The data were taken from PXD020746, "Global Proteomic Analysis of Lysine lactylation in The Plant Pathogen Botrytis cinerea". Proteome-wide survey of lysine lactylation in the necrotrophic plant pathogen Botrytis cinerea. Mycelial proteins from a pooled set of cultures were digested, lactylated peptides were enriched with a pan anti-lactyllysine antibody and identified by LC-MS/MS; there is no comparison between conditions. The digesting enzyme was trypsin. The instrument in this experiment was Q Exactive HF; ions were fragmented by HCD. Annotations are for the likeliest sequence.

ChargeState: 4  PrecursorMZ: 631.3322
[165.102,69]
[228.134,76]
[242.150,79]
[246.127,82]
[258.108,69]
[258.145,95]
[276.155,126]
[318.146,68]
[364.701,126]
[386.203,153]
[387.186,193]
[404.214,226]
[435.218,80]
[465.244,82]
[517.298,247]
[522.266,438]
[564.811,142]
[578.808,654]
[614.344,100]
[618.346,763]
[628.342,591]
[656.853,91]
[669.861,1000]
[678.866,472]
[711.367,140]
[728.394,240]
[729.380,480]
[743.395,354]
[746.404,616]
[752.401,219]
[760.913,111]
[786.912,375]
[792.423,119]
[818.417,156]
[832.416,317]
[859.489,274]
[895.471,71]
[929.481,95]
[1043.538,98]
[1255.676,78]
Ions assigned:
276.155  y2
404.214  y3
517.298  y4
618.346  y5
746.404  y6
859.489  y7
435.218  b3
792.423  b6
929.481  b7
465.244  b7²⁺
522.266  b8²⁺
578.808  b9²⁺
386.203  b9³⁺
1255.676  b10
628.342  b10²⁺
678.866  b11²⁺
752.401  b12²⁺
832.416  b13²⁺
258.145  y2-H2O
387.186  y3-NH3
728.394  y6-H2O
729.380  y6-NH3
364.701  y6-H2O²⁺
669.861  b11-H2O²⁺
743.395  b12-H2O²⁺
228.134  int NL
242.150  int IQ
258.108  int QE
Sequence: MFRPLFHNLVTFC(+57.02)IQTIQEK
ID confidence: 99%
Elemental formula: C116H180N30O29S2
Precursor error: +0.9 ppm
Share of listed intensity explained: 85%
Cleavages seen: 14 of 19
Order not shown by the fragments: M1-R3, P4-F6, E19-K20